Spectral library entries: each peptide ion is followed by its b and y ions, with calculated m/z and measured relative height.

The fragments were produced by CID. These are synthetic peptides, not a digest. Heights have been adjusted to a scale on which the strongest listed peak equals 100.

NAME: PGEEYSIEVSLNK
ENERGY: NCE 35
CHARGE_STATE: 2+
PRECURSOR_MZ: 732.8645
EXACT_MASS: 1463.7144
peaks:
261.156,13 = y2
284.124,22 = b3
345.195,1 = y6++
374.240,9 = y3
413.167,47 = b4
445.253,1 = y8++
461.272,59 = y4
526.785,1 = y9++
560.340,41 = y5
576.230,37 = b5
591.306,1 = y10++
663.262,13 = b6
684.338,1 = y12++
689.383,63 = y6
776.346,13 = b7
802.467,39 = y7
889.499,100 = y8
905.389,26 = b8
1004.457,36 = b9
1052.562,93 = y9
1091.489,10 = b10
1181.605,32 = y10
1204.573,3 = b11
1310.647,18 = y11
1318.616,8 = b12
1367.669,22 = y12

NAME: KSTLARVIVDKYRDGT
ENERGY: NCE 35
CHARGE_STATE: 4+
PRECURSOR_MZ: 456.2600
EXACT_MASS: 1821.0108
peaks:
159.095,1 = b3++
177.087,1 = y2
216.134,1 = b2
247.129,1 = y6+++
251.155,1 = b5++
252.829,1 = b7+++
285.472,1 = y7+++
292.114,1 = y3
306.143,3 = y5++
317.182,1 = b3
318.494,1 = y8+++
323.547,1 = b9+++
329.206,1 = b6++
356.189,1 = y9+++
361.889,2 = b10+++
370.190,12 = y6++
378.740,1 = b7++
389.212,1 = y10+++
427.704,6 = y7++
430.266,1 = b4
435.282,2 = b8++
441.246,4 = y11+++
458.942,1 = b12+++
464.925,1 = y12+++
477.238,2 = y8++
484.816,2 = b9++
502.619,2 = y13+++
533.780,8 = y9++
536.302,14 = y14+++
542.330,5 = b10++
549.318,6 = b14+++
565.313,100 = y15+++
568.325,1 = b15+++
583.314,1 = y10++
606.377,1 = b11++
611.278,9 = y5
657.404,1 = b6
661.365,1 = y11++
696.883,1 = y12++
739.373,2 = y6
753.425,3 = y13++
756.473,1 = b7
765.959,1 = b13++
803.949,1 = y14++
823.473,1 = b14++
847.465,1 = y15++
851.984,1 = b15++
854.400,1 = y7
869.557,1 = b8
953.469,1 = y8
968.625,1 = b9
1066.553,1 = y9
1083.652,1 = b10

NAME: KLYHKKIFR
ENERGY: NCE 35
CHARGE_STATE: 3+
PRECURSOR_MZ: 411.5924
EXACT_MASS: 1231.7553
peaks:
175.119,8 = y1
203.128,1 = b3++
218.139,1 = y3++
242.186,2 = b2
271.658,2 = b4++
282.187,14 = y4++
322.187,11 = y2
335.705,16 = b5++
346.234,34 = y5++
399.753,52 = b6++
405.250,9 = b3
435.271,33 = y3
496.295,68 = y7++
529.829,7 = b8++
542.309,17 = b4
552.837,100 = y8++
563.366,39 = y4
670.404,5 = b5
691.461,5 = y5
798.498,1 = b6
828.520,1 = y6

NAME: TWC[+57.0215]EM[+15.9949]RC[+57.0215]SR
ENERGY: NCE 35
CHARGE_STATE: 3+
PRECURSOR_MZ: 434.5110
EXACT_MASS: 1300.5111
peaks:
175.119,1 = y1
262.151,1 = y2
288.134,14 = b2
363.163,3 = y5++
427.684,3 = y6++
440.676,1 = b6++
448.165,1 = b3
507.699,100 = y7++
520.691,1 = b7++
564.207,1 = b8++
577.208,1 = b4
578.283,1 = y4
600.739,10 = y8++
724.243,1 = b5
725.318,1 = y5
854.361,1 = y6

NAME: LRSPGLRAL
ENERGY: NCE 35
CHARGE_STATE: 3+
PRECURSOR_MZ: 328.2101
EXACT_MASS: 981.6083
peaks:
132.102,10 = y1
135.600,1 = b2++
179.116,2 = b3++
180.124,1 = y3++
203.139,8 = y2
227.642,12 = b4++
236.666,34 = y4++
256.153,99 = b5++
265.176,1 = y5++
270.192,18 = b2
312.695,98 = b6++
313.703,36 = y6++
357.219,60 = y7++
357.224,60 = b3
359.240,98 = y3
390.746,30 = b7++
426.264,100 = b8++
435.269,58 = y8++
454.277,1 = b4
472.324,92 = y4
511.299,47 = b5
529.346,61 = y5
624.383,1 = b6
626.398,1 = y6
713.430,1 = y7

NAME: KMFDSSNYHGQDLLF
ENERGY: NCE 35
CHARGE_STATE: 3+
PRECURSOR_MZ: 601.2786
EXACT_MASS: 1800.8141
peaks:
204.109,1 = b3++
260.143,1 = b2
261.623,1 = b4++
279.170,3 = y2
305.139,1 = b5++
392.254,1 = y3
405.676,1 = b7++
407.211,1 = b3
415.214,1 = y7++
496.745,1 = y8++
507.281,1 = y4
522.238,1 = b4
553.767,1 = y9++
555.737,1 = b9++
584.248,1 = b10++
609.270,1 = b5
635.340,1 = y5
640.799,1 = y11++
648.277,1 = b11++
692.361,1 = y6
696.302,1 = b6
698.312,1 = y12++
705.791,3 = b12++
762.333,23 = b13++
771.847,1 = y13++
810.345,2 = b7
818.875,100 = b14++
829.420,1 = y7
973.408,1 = b8
992.484,1 = y8
1106.526,1 = y9
1167.489,1 = b10
1295.547,1 = b11
1395.618,1 = y12

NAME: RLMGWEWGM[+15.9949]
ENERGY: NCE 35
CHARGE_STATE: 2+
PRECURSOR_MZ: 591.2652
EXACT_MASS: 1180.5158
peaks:
166.053,1 = y1
223.075,30 = y2
270.192,18 = b2
387.192,13 = b6++
401.233,21 = b3
409.154,59 = y3
458.254,9 = b4
480.231,2 = b7++
508.742,9 = b8++
538.197,49 = y4
644.334,100 = b5
724.276,6 = y5
773.376,93 = b6
781.297,16 = y6
912.338,12 = y7
959.456,76 = b7
1016.477,36 = b8
1025.422,1 = y8

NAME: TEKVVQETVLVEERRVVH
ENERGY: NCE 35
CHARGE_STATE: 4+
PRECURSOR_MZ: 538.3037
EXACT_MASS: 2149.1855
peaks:
156.077,5 = y1
180.100,1 = b3++
231.098,11 = b2
255.145,1 = y2
265.824,3 = y6+++
279.168,3 = b5++
333.712,14 = y5++
341.861,3 = y8+++
343.198,9 = b6++
354.214,2 = y3
359.193,4 = b3
379.556,5 = y9+++
398.233,23 = y6++
407.719,13 = b7++
412.579,12 = y10+++
446.261,19 = y11+++
458.243,22 = b8++
458.261,22 = b4
462.754,8 = y7++
489.276,8 = y12+++
507.777,6 = b9++
510.315,10 = y4
512.288,48 = y8++
531.962,6 = y13+++
557.329,14 = b5
564.319,3 = b10++
564.985,6 = y14+++
568.830,78 = y9++
599.667,7 = b15+++
613.853,3 = b11++
618.365,63 = y10++
640.706,53 = y16+++
665.713,24 = b17+++
666.416,17 = y5
668.888,100 = y11++
678.374,29 = b12++
683.720,31 = y17+++
685.388,17 = b6
733.410,50 = y12++
742.896,2 = b13++
795.458,1 = y6
797.439,14 = y13++
814.430,7 = b7
846.973,4 = y14++
896.507,3 = y15++
915.478,4 = b8
924.501,1 = y7
948.531,1 = b16++
960.555,1 = y16++
1014.547,3 = b9
1023.569,1 = y8
1025.076,1 = y17++
1127.631,1 = b10
1226.699,1 = b11

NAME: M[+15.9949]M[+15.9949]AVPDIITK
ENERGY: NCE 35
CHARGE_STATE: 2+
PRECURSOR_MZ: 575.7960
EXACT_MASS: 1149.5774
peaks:
248.160,4 = y2
295.078,17 = b2
295.181,17 = y5++
343.708,1 = y6++
361.245,4 = y3
366.115,15 = b3
393.242,1 = y7++
465.184,45 = b4
474.329,14 = y4
502.278,2 = y9++
562.236,1 = b5
589.356,1 = y5
677.263,4 = b6
686.408,100 = y6
785.477,30 = y7
790.347,4 = b7
856.514,39 = y8
903.431,5 = b8
1003.549,2 = y9
1004.479,3 = b9

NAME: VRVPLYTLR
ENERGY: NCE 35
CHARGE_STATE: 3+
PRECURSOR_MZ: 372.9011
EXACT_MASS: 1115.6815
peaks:
175.119,39 = y1
178.126,1 = b3++
195.129,5 = y3++
226.653,32 = b4++
256.177,3 = b2
276.661,43 = y4++
283.195,40 = b5++
288.203,15 = y2
355.245,67 = b3
364.726,100 = b6++
389.251,52 = y3
415.250,13 = b7++
431.263,4 = y7++
452.298,6 = b4
509.314,1 = y8++
552.314,53 = y4
565.382,39 = b5
665.398,1 = y5
728.445,4 = b6
762.451,1 = y6
829.493,1 = b7

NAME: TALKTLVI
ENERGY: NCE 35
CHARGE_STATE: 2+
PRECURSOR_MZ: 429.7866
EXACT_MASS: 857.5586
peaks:
132.102,17 = y1
173.092,23 = b2
231.170,7 = y2
258.163,1 = b5++
286.176,6 = b3
287.202,1 = y5++
314.705,1 = b6++
343.744,3 = y6++
344.254,3 = y3
364.239,25 = b7++
379.263,1 = y7++
414.271,2 = b4
445.302,2 = y4
515.319,1 = b5
573.397,11 = y5
628.403,13 = b6
686.481,65 = y6
727.471,100 = b7
757.518,1 = y7

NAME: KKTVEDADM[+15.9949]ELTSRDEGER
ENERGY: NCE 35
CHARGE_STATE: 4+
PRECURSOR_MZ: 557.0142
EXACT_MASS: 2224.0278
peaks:
175.119,10 = y1
181.095,1 = y3++
196.123,1 = b5+++
229.160,3 = b4++
234.466,1 = b6+++
254.456,4 = y6+++
257.197,4 = b2
258.145,3 = b7+++
296.487,1 = b8+++
303.130,13 = y5++
304.162,3 = y2
317.149,11 = y8+++
351.195,14 = b6++
358.245,3 = b3
361.183,10 = y3
381.180,6 = y6++
386.714,7 = b7++
424.696,32 = y7++
444.227,39 = b8++
446.870,31 = y11+++
457.313,13 = b4
459.890,6 = b12+++
475.220,99 = y8++
485.212,36 = y12+++
490.226,13 = y4
508.891,53 = y13+++
517.745,12 = b9++
531.762,91 = y9++
547.234,28 = y14+++
579.277,5 = b15+++
582.266,22 = b10++
586.356,9 = b5
590.248,6 = y15+++
596.284,100 = y10++
605.253,8 = y5
622.291,3 = b16+++
623.271,6 = y16+++
638.808,22 = b11++
641.298,6 = b17+++
669.801,85 = y11++
684.313,29 = b18+++
689.332,5 = b12++
699.652,20 = y18+++
701.383,16 = b6
727.315,71 = y12++
761.354,9 = y6
762.833,19 = y13++
772.420,13 = b7
810.898,4 = b14++
820.347,20 = y14++
868.412,3 = b15++
887.447,12 = b8
934.402,1 = y16++
949.433,1 = y8
961.444,1 = b17++
1034.482,1 = b9
1163.525,2 = b10
1191.560,1 = y10

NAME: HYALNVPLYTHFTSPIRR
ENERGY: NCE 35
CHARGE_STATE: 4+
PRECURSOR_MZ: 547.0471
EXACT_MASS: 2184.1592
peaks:
166.114,1 = y2++
175.119,1 = y1
181.124,1 = y4+++
210.134,1 = y5+++
243.129,1 = b4++
243.817,1 = y6+++
271.182,1 = y4++
300.150,2 = b5++
301.130,2 = b2
331.220,1 = y2
338.526,1 = y8+++
349.685,4 = b6++
365.222,1 = y6++
372.167,2 = b3
372.209,2 = y9+++
398.211,3 = b7++
426.563,3 = y10+++
438.756,2 = y7++
444.304,3 = y3
454.753,1 = b8++
464.258,1 = y11+++
485.251,4 = b4
486.251,1 = b12+++
496.609,88 = y12+++
507.286,2 = y8++
529.632,7 = y13+++
541.357,3 = y4
557.809,3 = y9++
567.646,1 = y14+++
581.295,1 = b15+++
586.809,1 = b10++
599.294,36 = b5
605.341,1 = y15+++
629.020,2 = y16+++
639.341,16 = y10++
655.338,1 = b11++
683.374,2 = y17+++
695.883,10 = y11++
698.362,35 = b6
728.872,1 = b12++
729.437,1 = y6
744.410,100 = y12++
779.396,1 = b13++
793.944,2 = y13++
795.415,1 = b7
876.505,1 = y7
907.507,1 = y15++
908.499,2 = b8
1024.557,1 = y17++
1071.562,1 = b9
1172.610,1 = b10